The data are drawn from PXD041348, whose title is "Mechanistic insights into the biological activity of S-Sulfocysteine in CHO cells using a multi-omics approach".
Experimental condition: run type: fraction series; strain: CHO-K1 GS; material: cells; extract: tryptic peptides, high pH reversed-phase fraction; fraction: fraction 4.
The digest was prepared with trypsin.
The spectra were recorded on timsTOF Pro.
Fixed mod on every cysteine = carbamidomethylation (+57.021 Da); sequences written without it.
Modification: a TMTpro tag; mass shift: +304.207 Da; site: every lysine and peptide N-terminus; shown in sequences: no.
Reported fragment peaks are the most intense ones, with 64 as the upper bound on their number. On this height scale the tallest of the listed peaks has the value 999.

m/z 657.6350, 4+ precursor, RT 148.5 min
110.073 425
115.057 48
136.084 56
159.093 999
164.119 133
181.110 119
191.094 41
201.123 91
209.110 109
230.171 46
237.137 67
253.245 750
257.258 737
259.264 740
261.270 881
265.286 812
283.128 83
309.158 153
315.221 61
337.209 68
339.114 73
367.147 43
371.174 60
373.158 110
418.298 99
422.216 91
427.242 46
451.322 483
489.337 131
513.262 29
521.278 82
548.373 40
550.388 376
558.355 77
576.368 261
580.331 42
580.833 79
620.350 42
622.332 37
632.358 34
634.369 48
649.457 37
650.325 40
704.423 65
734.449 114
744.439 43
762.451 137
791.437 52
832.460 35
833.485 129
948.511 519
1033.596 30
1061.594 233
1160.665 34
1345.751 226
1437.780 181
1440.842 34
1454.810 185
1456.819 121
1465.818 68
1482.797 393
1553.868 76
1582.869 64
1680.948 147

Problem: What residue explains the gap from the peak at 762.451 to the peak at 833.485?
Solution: Gap of 71.034 observed, consistent with residue mass 71.037 for alanine (A).

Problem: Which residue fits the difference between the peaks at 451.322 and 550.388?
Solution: It works out to 99.066, which fits valine (V) (residue mass 99.068).

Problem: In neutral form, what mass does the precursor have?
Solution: Evaluating 4 × (m/z − 1.00728) gives 2626.511 Da.

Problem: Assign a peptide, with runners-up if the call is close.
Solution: IASWADLVNAHVVPGSGVVK
Match probability: 0.99

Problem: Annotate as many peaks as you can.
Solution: 159.093: imm(W) | 948.511: b6 | 451.322: y1 | 110.073: imm(H) | 1482.797: b11 | 550.388: y2 | 576.368: b3 | 1061.594: b7 | 1345.751: b10 | 1454.810: a11 | 1680.948: b13 | 762.451: b4 | 489.337: b2 | 833.485: b5 | 734.449: a4 | 418.298: b1 | 422.216: internal VNAH | 558.355: b3-18 | 237.137: internal HV | 791.437: b12(2+) | 744.439: b4-18 | 548.373: a3 | 649.457: y3 | 832.460: b13-17(2+) | 1160.665: b8 | 1033.596: a7

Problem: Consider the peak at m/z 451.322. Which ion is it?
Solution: The annotation at m/z 451.322 is y1, which stands for the last residue (K), charge 1+.